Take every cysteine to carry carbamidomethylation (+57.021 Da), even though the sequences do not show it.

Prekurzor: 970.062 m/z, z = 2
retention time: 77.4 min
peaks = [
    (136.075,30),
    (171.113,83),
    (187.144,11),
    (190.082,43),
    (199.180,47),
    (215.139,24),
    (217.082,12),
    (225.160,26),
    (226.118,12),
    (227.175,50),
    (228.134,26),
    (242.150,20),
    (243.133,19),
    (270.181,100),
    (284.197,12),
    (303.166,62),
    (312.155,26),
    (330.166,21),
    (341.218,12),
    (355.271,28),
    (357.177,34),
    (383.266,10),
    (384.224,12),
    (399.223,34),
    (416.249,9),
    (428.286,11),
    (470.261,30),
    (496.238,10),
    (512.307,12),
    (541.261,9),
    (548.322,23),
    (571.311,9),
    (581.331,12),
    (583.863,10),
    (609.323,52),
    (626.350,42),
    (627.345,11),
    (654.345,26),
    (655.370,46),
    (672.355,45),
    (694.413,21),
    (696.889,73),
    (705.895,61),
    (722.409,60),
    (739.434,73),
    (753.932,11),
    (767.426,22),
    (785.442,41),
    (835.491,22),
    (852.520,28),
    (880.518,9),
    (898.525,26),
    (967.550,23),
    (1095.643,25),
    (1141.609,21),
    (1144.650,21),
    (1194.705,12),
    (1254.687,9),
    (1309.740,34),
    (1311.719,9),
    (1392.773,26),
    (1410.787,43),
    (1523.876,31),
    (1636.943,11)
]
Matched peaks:
y3	190.082
y4	303.166
y5	416.249
b2	171.113
b3	270.181
b4	383.266
b5	512.307
b6	626.350
b7	739.434
b8	852.520
b9	967.550
b10	1095.643
b10^2	548.322
b11	1194.705
b12	1309.740
b12^2	655.370
b13	1410.787
b13^2	705.895
b14	1523.876
b15	1636.943
b6-NH3	609.323
b7-NH3	722.409
b8-NH3	835.491
b13-H2O	1392.773
b13-H2O^2	696.889
b14-NH3^2	753.932
a4	355.271
TL-CO internal	187.144
LI-CO internal	199.180
TL internal	215.139
DT internal	217.082
LI internal	227.175
NL internal	228.134
IE internal	243.133
IIG internal	284.197
DTL-H2O internal	312.155
DTL internal	330.166
NLI internal	341.218
IEN internal	357.177
GVIE internal	399.223
IENL internal	470.261
Sequence: IGVIENLIDKVDTLIIGGG
Confidence: 99%
Modifications: none
Chemical formula: C87H151N21O28
Theoretical neutral mass: 1938.1037 Da
Bond coverage: 15 of 18
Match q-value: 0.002
Protein's organism: Acetivibrio thermocellus
Termini: one end was not made by the enzyme

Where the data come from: The sample: organism: SEM1b microbial consortium (Ruminiclostridium thermocellum, Coprothermobacter proteolyticus, Methanothermobacter thermautotrophicus and others); material: cells from culture; medium: spruce cellulose medium; time: 13 h. Proteins were proteolysed with trypsin. Instrument: Q Exactive, HCD.